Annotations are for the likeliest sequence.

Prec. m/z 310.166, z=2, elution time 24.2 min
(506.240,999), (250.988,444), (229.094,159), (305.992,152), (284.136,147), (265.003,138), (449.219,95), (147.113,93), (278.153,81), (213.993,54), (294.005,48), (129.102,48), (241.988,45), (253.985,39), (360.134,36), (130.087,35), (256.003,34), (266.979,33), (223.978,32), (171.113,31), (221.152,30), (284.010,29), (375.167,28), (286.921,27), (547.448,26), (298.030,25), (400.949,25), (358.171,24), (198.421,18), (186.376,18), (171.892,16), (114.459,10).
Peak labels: y1 = 147.113, y2 = 278.153, y4 = 449.219, y5 = 506.240, b2 = 171.113, y1-H2O = 129.102, y1-NH3 = 130.087, y3-NH3 = 375.167, internal GGN = 229.094, internal GGNM = 360.134
Rank 1: LGGNMK (90%)
PTMs: none
Molecular formula: C25H46N8O8S
Theoretical neutral mass: 618.3159 Da
Matched intensity: 53%
Observed mass: 618.317 Da
Order not shown by the fragments: G3-N4

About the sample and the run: The specimen is from Homo sapiens. Fragmentation mode: HCD.